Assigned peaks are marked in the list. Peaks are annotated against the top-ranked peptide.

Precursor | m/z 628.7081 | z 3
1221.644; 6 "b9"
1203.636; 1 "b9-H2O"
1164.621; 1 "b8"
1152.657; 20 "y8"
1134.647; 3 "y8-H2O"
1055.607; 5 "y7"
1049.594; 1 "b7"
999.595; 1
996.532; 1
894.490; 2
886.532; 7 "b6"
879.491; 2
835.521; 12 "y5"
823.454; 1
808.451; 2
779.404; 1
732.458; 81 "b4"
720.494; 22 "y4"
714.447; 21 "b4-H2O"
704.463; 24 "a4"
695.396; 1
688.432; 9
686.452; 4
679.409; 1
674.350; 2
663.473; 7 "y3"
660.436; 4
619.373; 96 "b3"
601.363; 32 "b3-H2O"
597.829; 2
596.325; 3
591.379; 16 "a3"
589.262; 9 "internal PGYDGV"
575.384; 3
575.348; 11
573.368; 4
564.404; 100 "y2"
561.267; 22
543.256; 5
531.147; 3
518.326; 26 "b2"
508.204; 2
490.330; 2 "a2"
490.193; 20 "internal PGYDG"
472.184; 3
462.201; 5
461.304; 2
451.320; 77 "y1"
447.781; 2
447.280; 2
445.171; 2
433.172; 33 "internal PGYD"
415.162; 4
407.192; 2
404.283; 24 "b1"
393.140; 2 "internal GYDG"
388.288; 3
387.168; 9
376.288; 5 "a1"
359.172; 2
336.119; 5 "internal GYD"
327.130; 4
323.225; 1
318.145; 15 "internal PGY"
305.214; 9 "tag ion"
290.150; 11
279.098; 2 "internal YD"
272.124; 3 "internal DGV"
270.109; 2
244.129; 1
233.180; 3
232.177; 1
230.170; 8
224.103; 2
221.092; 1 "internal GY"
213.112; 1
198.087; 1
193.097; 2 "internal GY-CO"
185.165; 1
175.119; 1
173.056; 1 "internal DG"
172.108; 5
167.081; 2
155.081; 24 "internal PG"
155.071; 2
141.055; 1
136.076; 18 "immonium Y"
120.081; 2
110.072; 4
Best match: [+304.2071]-VNTIPGYDGVIK[+304.2071], probability 99%
Mods: a TMTpro tag on the N-terminus and a TMTpro tag on K12; Elemental formula: C74[13C]14H144N16[15N]4O24; Precursor mass error: +0.6 ppm; Bond coverage: 11 of 11; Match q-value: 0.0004; Species: Python bivittatus

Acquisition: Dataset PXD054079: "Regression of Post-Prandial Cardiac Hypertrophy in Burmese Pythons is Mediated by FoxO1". This one is from Python bivittatus. Digestion of the proteins employed trypsin. The data come from Q Exactive HF-X. Where isotope peaks gave a fragment's charge, it was converted to its singly charged m/z.